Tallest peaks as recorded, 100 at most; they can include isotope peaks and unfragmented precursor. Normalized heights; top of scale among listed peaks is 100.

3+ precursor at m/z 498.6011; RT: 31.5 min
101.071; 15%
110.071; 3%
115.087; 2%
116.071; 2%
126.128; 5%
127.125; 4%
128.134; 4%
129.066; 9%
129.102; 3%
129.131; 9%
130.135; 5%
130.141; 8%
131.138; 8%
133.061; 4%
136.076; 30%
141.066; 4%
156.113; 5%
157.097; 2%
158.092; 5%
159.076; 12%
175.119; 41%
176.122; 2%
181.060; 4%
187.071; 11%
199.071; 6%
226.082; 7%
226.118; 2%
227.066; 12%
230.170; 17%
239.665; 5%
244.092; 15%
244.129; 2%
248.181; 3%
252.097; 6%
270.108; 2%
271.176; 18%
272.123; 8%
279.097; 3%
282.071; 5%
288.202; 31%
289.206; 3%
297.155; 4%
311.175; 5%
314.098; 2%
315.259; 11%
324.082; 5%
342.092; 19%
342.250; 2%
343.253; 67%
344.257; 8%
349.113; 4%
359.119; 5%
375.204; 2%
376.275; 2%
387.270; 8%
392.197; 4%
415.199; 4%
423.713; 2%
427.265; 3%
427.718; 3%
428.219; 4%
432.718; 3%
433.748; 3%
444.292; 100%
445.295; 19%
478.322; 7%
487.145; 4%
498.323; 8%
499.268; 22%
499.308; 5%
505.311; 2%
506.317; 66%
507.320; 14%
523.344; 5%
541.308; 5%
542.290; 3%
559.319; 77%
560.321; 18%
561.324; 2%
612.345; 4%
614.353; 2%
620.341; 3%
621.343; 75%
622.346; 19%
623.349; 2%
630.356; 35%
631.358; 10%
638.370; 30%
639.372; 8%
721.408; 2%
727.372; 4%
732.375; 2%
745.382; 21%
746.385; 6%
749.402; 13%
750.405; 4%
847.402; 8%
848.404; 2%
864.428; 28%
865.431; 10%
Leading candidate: [+229.1629]-LYDQDAN[+0.9840]GVLR
Confidence in the match: 99%
Competing matches: none found
Modified residues: a TMT 6/10/11-plex tag on the N-terminus and deamidation on N7; Theoretical neutral mass: 1492.7725 Da; Mass error: +6.0 ppm; Matched intensity: 79%; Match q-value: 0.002; From protein: Outer membrane homotrimeric porin (DQK91_00960, A0A6P1ZL49); Species: Oceanidesulfovibrio marinus
Fragment ions:
- 101.07: imm. Q
- 126.13: tag reporter
- 127.13: tag reporter
- 128.13: tag reporter
- 129.10: int. GV-CO
- 129.13: tag reporter
- 130.14: tag reporter
- 130.14: tag reporter
- 131.14: tag reporter
- 136.08: imm. Y
- 157.10: int. GV
- 158.09: y1-NH3
- 159.08: int. DA-CO
- 175.12: y1
- 176.12: y1 iso1
- 187.07: int. DA
- 230.17: tag ion
- 244.09: int. DQ
- 271.18: y2-NH3
- 272.12: int. N[+0.9840]GV
- 279.10: int. YD
- 288.20: y2
- 289.21: y2 iso1
- 315.26: a1
- 343.25: b1
- 344.26: b1 iso1
- 359.12: int. DQD
- 387.27: y3
- 427.27: y4-NH3
- 428.22: y8-H2O²⁺
- 444.29: y4
- 445.30: y4 iso1
- 478.32: a2
- 506.32: b2
- 507.32: b2 iso1
- 542.29: y5-NH3
- 559.32: y5
- 560.32: y5 iso1
- 561.32: y5 iso2
- 621.34: b3
- 622.35: b3 iso1
- 623.35: b3 iso2
- 630.36: y6
- 631.36: y6 iso1
- 721.41: a4
- 727.37: y7-H2O
- 732.38: b4-NH3
- 745.38: y7
- 746.39: y7 iso1
- 749.40: b4
- 750.41: b4 iso1
- 847.40: b5-NH3
- 848.40: b5-NH3 iso1
- 864.43: b5
- 865.43: b5 iso1

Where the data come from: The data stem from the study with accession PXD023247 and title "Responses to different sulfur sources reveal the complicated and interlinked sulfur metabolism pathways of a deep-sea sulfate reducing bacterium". Species: Oceanidesulfovibrio marinus. The sample: run type: fraction series; strain: CS1; material: cells. Proteins were digested with trypsin. Mass spectrometer: Q Exactive Plus. Fragmentation method: HCD.